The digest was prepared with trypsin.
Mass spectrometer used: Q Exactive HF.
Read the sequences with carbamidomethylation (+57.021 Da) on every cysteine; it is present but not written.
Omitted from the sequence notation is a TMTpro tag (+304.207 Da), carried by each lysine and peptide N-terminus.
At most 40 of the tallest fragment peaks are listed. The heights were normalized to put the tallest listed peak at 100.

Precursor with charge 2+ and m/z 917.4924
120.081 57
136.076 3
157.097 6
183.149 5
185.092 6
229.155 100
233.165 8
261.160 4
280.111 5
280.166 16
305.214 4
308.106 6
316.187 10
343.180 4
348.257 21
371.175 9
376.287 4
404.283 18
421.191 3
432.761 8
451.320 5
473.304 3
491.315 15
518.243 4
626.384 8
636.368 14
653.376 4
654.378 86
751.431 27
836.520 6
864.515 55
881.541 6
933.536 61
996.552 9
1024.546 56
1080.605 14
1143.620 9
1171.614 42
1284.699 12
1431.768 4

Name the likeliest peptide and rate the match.
VSYPLCFIFSSPL
P(correct): 0.99

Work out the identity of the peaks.
229.155 y2
316.187 y3
404.283 b1
491.315 b2
654.378 b3
751.431 b4
864.515 b5
1024.546 b6
1171.614 b7
1284.699 b8
1431.768 b9
473.304 b2-H2O
636.368 b3-H2O
376.287 a1
626.384 a3
836.520 a5
996.552 a6
1143.620 a7
157.097 int SP-CO
185.092 int SP
233.165 int FI-CO
261.160 int FI
280.111 int CF-CO
308.106 int CF
371.175 int PLC
421.191 int LCF
518.243 int PLCF
120.081 imm(F)
136.076 imm(Y)
305.214 whole tag

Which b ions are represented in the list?
b1, b2, b3, b4, b5, b6, b7, b8 and b9.

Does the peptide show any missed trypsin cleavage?
Missed cleavages: none.

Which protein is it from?
Glia maturation factor beta (Gmfb, Q63228), residues 82 to 94.